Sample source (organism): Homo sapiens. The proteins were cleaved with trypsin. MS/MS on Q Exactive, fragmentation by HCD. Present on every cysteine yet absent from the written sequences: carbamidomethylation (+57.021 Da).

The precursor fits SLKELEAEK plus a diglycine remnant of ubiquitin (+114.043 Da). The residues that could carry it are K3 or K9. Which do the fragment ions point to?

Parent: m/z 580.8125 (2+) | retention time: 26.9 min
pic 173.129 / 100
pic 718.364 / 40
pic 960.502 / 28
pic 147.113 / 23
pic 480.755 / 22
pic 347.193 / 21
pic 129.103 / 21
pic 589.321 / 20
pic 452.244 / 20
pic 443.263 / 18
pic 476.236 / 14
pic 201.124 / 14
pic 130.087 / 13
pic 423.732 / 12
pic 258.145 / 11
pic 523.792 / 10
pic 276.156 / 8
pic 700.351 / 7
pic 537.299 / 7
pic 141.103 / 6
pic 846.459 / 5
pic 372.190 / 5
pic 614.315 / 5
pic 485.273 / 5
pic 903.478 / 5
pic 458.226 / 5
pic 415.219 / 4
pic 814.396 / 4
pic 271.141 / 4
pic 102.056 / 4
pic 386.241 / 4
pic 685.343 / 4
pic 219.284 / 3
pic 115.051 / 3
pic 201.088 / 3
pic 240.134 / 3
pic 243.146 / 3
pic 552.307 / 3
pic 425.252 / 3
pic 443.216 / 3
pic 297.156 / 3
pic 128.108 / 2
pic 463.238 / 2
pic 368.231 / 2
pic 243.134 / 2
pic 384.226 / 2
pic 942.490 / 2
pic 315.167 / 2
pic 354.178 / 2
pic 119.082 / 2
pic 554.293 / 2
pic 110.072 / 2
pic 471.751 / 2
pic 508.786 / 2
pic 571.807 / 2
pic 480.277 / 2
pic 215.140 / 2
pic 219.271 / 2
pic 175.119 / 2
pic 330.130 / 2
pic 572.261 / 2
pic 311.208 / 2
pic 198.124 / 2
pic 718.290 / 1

Looking at y(1) at 147.113, y(3) at 347.193 and y(6) at 718.364, the match is with K3, not with K9. site: K3 | peptide: SLK(+114.04)ELEAEK.

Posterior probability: 0.99
Fragment annotation:
102.056,imm(E)
129.103,y(1)-18
130.087,y(1)-17
147.113,y(1)
173.129,a(2)
201.088,internal-EA
201.124,b(2)
215.140,internal-EL-28
243.134,internal-EL
258.145,y(2)-18
276.156,y(2)
330.130,internal-EAE
347.193,y(3)
354.178,internal-K(+114.04)E-18
372.190,internal-K(+114.04)E
425.252,b(3)-18
443.216,internal-ELEA
443.263,b(3)
458.226,y(4)-18
471.751,y(7)-18(2+)
476.236,y(4)
480.755,y(7)(2+)
485.273,internal-LK(+114.04)E
537.299,y(8)(2+)
554.293,b(4)-18
571.807,p-18(2+)
589.321,y(5)
614.315,internal-K(+114.04)ELE
700.351,y(6)-18
718.364,y(6)
942.490,y(7)-18
960.502,y(7)